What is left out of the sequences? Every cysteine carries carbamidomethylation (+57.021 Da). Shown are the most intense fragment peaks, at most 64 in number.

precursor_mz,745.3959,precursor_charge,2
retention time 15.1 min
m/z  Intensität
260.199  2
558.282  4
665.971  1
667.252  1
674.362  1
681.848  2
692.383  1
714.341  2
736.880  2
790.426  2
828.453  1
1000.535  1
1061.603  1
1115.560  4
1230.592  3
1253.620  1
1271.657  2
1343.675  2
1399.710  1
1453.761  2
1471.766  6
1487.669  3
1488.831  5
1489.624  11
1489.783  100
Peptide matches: {"KGNEGTIKTADDLK": 0.90}
Modified residues: none
Molecular formula: C62H108N18O24
Calculated mass: 1488.7784 Da
Precursor mass error: -0.8 ppm
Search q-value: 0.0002
From protein: L-cystine-binding protein TcyJ (tcyJ, P0AEM9)
Location: 135-148
Taxon: Escherichia coli
Neutral mass: 1488.777 Da
Matched peaks:
y_2: 260.199
b_11++: 558.282
precursor-NH3++: 736.880
y_7: 790.426
b_8: 828.453
b_10: 1000.535
b_11: 1115.560
b_12: 1230.592
b_13: 1343.675
precursor: 1489.783

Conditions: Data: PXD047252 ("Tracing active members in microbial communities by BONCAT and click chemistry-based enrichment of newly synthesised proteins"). Species in the dataset: Saccharomyces cerevisiae and Escherichia coli str. K-12 substr. W3110. The study develops a workflow to enrich newly synthesised proteins labelled by BONCAT (azidohomoalanine) using click chemistry and streptavidin affinity capture for metaproteomics. It was tested on a mixture of AHA-labelled E. coli shifted from glucose to lactose and unlabelled yeast. It was then applied to a laboratory biogas reactor community shifted from glucose to ethanol. The sample: extract: newly synthesised protein eluate (amino acid-blocked streptavidin beads). The sample was digested using trypsin. The measurements were made on Bruker Daltonics timsTOF series.